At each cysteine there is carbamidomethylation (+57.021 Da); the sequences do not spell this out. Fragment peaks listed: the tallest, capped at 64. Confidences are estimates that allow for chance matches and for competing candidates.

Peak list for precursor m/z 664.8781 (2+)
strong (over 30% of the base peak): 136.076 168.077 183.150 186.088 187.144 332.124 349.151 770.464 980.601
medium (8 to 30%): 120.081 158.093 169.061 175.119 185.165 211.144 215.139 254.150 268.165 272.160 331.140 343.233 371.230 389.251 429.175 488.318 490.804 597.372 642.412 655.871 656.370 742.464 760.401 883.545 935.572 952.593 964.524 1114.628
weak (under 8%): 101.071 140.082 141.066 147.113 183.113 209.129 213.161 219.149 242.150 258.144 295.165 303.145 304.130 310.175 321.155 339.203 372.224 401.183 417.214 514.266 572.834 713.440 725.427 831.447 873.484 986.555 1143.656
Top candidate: TLGALIALYEHK
Confidence: probable
PTMs: none; Formula: C62H101N15O17; Monoisotopic mass: 1327.7500 Da; Matched intensity: 20%; Cleavages seen: 5 of 11; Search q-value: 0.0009; Species: Burkholderia thailandensis; Precursor neutral mass: 1327.742 Da; Order not shown by the fragments: T1-L2, A4-L5, A7-H11
Ions assigned: 136.076: Imm-Y | 187.144: a2 | 272.160: b3 | 656.370: precursor-17^2 | 254.150: b3-18 | 1114.628: y10 | 215.139: b2 | 760.401: y6 | 873.484: y7 | 147.113: y1 | 242.150: int(LGA)

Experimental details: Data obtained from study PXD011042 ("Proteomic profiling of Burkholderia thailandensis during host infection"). Organisms in this study: Homo sapiens and Burkholderia thailandensis. Click reaction with biotin-alkyne and streptavidin enrichment; short SDS-PAGE lane cut into 10 bands, in-gel trypsin digestion; nanoLC C18 coupled to Q Exactive, data-dependent top-15, label-free spectral counting. Experimental condition: extract: total lysate (input); fraction: gel band 9. Proteins were proteolysed with trypsin. Instrument for these spectra: Q Exactive.